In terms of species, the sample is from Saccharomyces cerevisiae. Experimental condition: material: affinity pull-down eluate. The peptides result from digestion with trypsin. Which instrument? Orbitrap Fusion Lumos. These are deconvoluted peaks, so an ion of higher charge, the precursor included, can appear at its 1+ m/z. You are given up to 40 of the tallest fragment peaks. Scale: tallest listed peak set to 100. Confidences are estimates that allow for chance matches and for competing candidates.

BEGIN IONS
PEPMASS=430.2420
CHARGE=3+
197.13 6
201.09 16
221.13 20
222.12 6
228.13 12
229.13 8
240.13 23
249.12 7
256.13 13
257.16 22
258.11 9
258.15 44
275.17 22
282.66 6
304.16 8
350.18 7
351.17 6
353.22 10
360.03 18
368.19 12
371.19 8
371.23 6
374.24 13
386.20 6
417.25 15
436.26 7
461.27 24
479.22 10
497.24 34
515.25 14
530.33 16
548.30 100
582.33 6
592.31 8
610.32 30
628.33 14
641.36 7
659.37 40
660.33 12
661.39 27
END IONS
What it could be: {"EKQELLSSVQK": "very strong, 99%"}
Mods: none | Calculated monoisotopic mass: 1287.7034 Da | Precursor error: +0.6 ppm | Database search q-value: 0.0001 | Species: Saccharomyces cerevisiae
Fragment assignments:
int VQ 228.13
b2-H2O 240.13
b4-H2O++ 249.12
y2-H2O 257.16
int QE 258.11
b2 258.15
y2 275.17
b3-H2O 368.19
int QEL 371.19
y3 374.24
b3 386.20
y4 461.27
b4-H2O 497.24
b4 515.25
y5 548.30
b5-H2O 610.32
b5 628.33
y6 661.39